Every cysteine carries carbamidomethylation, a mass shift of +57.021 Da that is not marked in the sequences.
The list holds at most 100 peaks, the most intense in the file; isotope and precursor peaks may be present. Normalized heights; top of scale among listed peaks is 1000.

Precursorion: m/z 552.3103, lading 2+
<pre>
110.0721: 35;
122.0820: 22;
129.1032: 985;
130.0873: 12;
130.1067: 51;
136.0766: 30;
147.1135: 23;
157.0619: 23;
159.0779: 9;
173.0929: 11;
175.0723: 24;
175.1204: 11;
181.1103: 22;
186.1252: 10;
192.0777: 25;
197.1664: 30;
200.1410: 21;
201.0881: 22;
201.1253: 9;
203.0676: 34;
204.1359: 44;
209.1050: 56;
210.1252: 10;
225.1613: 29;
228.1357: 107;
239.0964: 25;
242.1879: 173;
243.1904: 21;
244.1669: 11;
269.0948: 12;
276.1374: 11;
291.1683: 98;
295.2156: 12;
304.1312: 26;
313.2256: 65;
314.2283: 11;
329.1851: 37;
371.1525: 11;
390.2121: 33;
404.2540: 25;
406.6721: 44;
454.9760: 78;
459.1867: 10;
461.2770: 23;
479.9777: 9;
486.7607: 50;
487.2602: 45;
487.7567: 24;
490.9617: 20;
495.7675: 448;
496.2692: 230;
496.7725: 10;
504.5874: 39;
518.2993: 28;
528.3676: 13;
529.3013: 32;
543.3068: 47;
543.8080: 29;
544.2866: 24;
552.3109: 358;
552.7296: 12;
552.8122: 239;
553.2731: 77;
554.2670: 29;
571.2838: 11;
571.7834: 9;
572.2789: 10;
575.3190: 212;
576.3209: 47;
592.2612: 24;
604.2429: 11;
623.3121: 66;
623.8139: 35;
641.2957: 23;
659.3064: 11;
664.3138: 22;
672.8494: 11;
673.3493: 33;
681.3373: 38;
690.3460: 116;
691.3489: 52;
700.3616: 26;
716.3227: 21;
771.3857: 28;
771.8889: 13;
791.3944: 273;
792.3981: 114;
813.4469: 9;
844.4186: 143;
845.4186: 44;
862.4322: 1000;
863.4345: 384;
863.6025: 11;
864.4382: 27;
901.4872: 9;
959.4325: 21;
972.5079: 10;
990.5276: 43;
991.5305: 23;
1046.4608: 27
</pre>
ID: IKATDGGGLSGK
Match confidence: firm
Modified residues: none
Explained intensity: 81%
Bond coverage: 11 of 11
Taxon: Homo sapiens
Precursor neutral mass: 1102.606 Da
Residues whose order the peaks leave open: none
Annotation:
y1+ +K 147.1135
y2+ +G 204.1359
y3+ +S 291.1683
y4+ +L 404.2540
y5+ +G 461.2770
y6+ +G 518.2993
y7+ +G 575.3190
y8+ +D 690.3460
y9+ +T 791.3944
y10+ +A 862.4322
y11+ +K 990.5276
y11++ 495.7675
b2+ +IK 242.1879
b3+ +A 313.2256
b5+ +TD 529.3013
b8+ +GGG 700.3616
b9+ +L 813.4469
y1-H2O+ 129.1032
y1-NH3+ 130.0873
y2-H2O+ 186.1252
y10-H2O+ 844.4186
y11-H2O++ 486.7607
b2-NH3+ 225.1613
b3-H2O+ 295.2156
parent-H2O++ 543.3068
parent++ 552.3109
internal-AT 173.0929
internal-KA 200.1410
internal-LS 201.1253
internal-GGL 228.1357
y1-H2O+ iso1 130.1067
b2+ iso1 243.1904
b3+ iso1 314.2283
y11-H2O++ iso1 487.2602
y11++ iso1 496.2692
y11++ iso2 496.7725
parent-H2O++ iso1 543.8080
parent++ iso1 552.8122
y7+ iso1 576.3209
y8+ iso1 691.3489
y9+ iso1 792.3981
y10-H2O+ iso1 845.4186
y10+ iso1 863.4345
y10+ iso2 864.4382
y11+ iso1 991.5305

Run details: The origin of the sample is Homo sapiens. The digestion used trypsin. These are HCD spectra.